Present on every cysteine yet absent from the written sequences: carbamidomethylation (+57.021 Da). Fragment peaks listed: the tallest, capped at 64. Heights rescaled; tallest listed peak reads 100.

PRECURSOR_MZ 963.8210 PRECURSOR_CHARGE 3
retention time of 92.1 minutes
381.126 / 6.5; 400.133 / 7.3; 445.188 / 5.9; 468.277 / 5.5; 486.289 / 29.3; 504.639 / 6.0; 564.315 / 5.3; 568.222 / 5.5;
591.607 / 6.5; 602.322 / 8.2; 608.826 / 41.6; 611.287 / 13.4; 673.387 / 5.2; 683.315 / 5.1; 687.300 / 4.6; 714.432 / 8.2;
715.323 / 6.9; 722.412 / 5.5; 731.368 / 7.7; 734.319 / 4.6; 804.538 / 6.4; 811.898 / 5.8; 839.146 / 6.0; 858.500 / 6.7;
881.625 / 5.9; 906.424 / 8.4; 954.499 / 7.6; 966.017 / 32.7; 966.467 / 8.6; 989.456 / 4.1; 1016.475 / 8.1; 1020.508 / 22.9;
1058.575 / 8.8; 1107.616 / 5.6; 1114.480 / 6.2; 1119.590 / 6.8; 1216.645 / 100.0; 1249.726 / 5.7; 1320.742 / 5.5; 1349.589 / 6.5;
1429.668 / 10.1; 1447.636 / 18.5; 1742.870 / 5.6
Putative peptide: EVGIEFMDLYSYLIPVYEIEPLEK - 60%
Fragment ions: y4-H2O 468.28; y4 486.29; y10^2 608.83; b9-H2O 1016.48; y8 1020.51; y9 1119.59; y10 1216.65; b12 1447.64

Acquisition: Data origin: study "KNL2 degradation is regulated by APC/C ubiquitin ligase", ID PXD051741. The material is from Arabidopsis thaliana. Sample conditions: extract: IgG bead affinity purification, in-gel tryptic digest. Digested with trypsin. The experiment used maXis as its mass spectrometer.